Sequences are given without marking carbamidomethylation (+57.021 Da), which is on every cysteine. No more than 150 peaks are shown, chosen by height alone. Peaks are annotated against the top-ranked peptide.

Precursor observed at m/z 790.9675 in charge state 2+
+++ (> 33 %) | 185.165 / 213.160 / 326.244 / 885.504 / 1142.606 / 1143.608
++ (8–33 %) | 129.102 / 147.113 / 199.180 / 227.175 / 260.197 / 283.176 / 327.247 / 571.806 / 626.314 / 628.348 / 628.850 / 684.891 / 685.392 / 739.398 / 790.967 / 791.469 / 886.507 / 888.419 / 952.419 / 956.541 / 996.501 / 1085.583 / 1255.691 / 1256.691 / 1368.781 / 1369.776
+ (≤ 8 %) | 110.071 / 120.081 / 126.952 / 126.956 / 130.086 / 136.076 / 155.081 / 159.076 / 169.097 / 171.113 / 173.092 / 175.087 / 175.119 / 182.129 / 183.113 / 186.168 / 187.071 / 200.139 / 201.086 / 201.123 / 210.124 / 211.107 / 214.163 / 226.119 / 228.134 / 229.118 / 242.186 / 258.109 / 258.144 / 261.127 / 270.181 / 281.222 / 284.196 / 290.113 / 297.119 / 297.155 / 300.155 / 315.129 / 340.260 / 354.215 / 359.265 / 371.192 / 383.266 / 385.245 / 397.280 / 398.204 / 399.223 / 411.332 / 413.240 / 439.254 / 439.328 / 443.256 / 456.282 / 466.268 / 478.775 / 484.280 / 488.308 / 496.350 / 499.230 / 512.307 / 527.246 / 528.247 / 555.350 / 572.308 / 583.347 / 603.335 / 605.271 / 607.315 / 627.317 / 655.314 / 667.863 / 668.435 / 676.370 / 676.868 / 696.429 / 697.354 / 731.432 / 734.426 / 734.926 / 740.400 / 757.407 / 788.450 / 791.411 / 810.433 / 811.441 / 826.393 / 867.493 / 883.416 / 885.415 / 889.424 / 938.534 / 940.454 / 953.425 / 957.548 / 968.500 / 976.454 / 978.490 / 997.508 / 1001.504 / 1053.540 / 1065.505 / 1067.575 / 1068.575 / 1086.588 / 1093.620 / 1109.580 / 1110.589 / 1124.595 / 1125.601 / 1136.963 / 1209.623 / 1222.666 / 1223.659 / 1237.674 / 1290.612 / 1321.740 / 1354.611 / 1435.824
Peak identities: 147.113 = y_1 +K; 260.197 = y_2 +L; 359.265 = y_3 +V; 488.308 = y_4 +E; 603.335 = y_5 +D; 731.432 = y_6 +K; 788.450 = y_7 +G; 885.504 = y_8 +P; 443.256 = y_8^2; 956.541 = y_9 +A; 478.775 = y_9^2; 1085.583 = y_10 +E; 1142.606 = y_11 +G; 571.806 = y_11^2; 1255.691 = y_12 +I; 628.348 = y_12^2; 1368.781 = y_13 +L; 684.891 = y_13^2; 734.426 = y_14^2 +V; 213.160 = b_2 +LV; 326.244 = b_3 +L; 439.328 = b_4 +I; 496.350 = b_5 +G; 696.429 = b_7 +EA; 1093.620 = b_11; 1222.666 = b_12 +E; 1321.740 = b_13 +V; 129.102 = y_1-18; 130.086 = y_1-17; 242.186 = y_2-18; 867.493 = y_8-18; 938.534 = y_9-18; 1067.575 = y_10-18; 1124.595 = y_11-18; 1237.674 = y_12-18; 676.370 = y_13-17^2; 185.165 = a_2; 411.332 = a_4; 668.435 = a_7; 790.967 = prec^2; 155.081 = PG internal; 159.076 = GE-28 internal; 169.097 = AP internal; 171.113 = IG internal; 173.092 = EA-28 internal; 187.071 = GE internal; 199.180 = LI-28 internal; 201.086 = EA internal; 201.123 = EV-28 internal; 211.107 = EV-18 internal; 226.119 = APG internal; 227.175 = LI internal; 229.118 = EV internal; 258.109 = GEA internal; 283.176 = PGK internal; 284.196 = LIG internal; 300.155 = IGE internal; 354.215 = APGK internal; 371.192 = IGEA internal; 383.266 = VLIG internal; 398.204 = PGKD internal; 413.240 = LIGE internal; 527.246 = PGKDE internal; 626.314 = PGKDEV internal; 186.168 = a_2 isotope; 214.163 = b_2 isotope; 327.247 = b_3 isotope; 528.247 = PGKDE internal isotope; 572.308 = y_11^2 isotope; 627.317 = PGKDEV internal isotope; 628.850 = y_12^2 isotope; 685.392 = y_13^2 isotope; 734.926 = y_14^2 isotope; 791.469 = prec^2 isotope; 886.507 = y_8 isotope; 957.548 = y_9 isotope; 1068.575 = y_10-18 isotope; 1086.588 = y_10 isotope; 1125.601 = y_11-18 isotope; 1143.608 = y_11 isotope; 1223.659 = b_12 isotope; 1256.691 = y_12 isotope; 1369.776 = y_13 isotope
Match: LVLIGEAPGKDEVLK (prob. 99%)
Chemical formula: C72H125N17O22
Theoretical neutral mass: 1579.9185 Da
Backbone bonds with an ion: 14 of 14
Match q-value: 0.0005
Protein: Type-4 uracil-DNA glycosylase (Cthe_3109, A3DK25)
Organism: Acetivibrio thermocellus
Measured neutral mass: 1579.920 Da
Residues whose order the peaks leave open: none

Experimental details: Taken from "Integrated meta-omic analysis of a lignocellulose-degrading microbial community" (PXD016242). Recorded for this sample: organism: SEM1b microbial consortium (Ruminiclostridium thermocellum, Coprothermobacter proteolyticus, Methanothermobacter thermautotrophicus and others); material: cells from culture; medium: spruce cellulose medium; time: 13 h. Protein digestion was performed with trypsin. For these measurements the instrument was Q Exactive and fragmentation was done by HCD.